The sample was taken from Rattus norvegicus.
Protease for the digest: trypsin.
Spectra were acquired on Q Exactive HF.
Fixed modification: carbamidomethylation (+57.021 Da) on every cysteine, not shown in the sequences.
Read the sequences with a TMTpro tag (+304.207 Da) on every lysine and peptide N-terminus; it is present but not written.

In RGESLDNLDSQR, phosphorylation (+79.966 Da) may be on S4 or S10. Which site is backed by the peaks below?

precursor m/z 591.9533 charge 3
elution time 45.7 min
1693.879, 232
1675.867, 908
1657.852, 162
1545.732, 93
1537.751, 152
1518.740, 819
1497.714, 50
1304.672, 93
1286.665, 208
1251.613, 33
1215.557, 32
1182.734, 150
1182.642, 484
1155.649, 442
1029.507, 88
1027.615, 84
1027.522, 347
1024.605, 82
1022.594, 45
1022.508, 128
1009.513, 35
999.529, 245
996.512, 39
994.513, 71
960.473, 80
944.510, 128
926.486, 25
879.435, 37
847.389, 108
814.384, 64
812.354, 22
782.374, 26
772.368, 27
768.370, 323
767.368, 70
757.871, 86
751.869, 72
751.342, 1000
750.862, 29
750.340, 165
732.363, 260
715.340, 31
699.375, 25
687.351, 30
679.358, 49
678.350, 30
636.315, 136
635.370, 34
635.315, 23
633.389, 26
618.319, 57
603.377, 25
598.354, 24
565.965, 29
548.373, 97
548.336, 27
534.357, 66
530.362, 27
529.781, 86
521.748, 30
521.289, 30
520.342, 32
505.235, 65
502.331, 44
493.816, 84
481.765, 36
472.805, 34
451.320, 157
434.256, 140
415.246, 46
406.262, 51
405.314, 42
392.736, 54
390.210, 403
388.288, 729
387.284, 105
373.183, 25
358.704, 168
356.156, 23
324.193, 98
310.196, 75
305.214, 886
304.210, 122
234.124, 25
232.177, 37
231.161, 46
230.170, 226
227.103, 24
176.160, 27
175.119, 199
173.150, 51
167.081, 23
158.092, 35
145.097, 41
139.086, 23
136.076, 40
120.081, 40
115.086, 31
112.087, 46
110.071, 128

On the basis of y3 at 390.210, y6 at 732.363 and y7 at 847.389, the site that fits is S4, not S10. The modification is placed on S4, which gives RGES[Phospho]LDNLDSQR.

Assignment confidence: 99%
Peak annotations:
175.119	y1
390.210	y3
505.235	y4
618.319	y5
732.363	y6
847.389	y7
960.473	y8
231.161	b1(2+)
324.193	b3(2+)
814.384	b4
521.748	b6(2+)
635.315	b8(2+)
158.092	y1-NH3
373.183	y3-NH3
715.340	y6-NH3
1215.557	y11-H3PO4
358.704	b4-H3PO4(2+)
415.246	b5-H3PO4(2+)
944.510	b6-H3PO4
529.781	b7-H3PO4(2+)
1251.613	b8-H2O
1286.665	b9-H3PO4
687.351	b10-H3PO4(2+)
112.087	Imm-R-NH3
305.214	intact tag